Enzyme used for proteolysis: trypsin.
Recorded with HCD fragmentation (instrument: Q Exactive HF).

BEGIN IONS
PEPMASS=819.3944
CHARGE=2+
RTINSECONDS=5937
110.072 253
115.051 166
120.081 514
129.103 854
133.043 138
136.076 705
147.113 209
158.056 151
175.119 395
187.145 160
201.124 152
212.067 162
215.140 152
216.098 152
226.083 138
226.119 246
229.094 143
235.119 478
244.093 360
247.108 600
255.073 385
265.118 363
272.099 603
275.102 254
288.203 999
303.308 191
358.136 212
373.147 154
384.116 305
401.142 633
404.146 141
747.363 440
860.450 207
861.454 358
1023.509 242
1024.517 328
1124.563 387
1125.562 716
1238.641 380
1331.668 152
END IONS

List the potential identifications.
  [+43.0058]-NNEITYLSEQDLR (strong, 85%)
  another sequence or form (very weak, 15%)

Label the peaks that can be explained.
136.076 [imm. Y], 158.056 [b1], 175.119 [y1], 187.145 [IT-CO internal], 201.124 [LS internal], 215.140 [IT internal], 216.098 [NE-CO internal], 226.083 [NE-H2O internal], 244.093 [NE internal], 247.108 [TY-H2O internal], 255.073 [b2-NH3], 265.118 [TY internal], 272.099 [b2], 288.203 [y2], 373.147 [a3], 384.116 [b3-NH3], 401.142 [b3], 747.363 [y6], 860.450 [y7], 1023.509 [y8], 1124.563 [y9]

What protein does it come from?
Chitinase-like protein 4 (Chil4, Q91Z98), residues 63 to 75.

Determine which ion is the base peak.
Ion: y2. m/z: 288.203. Corresponds to the last 2 residues (LR), charge 1+.

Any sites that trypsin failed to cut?
Zero.

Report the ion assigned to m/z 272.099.
The peak at m/z 272.099 belongs to b2, i.e. the first 2 residues (NN), charge 1+.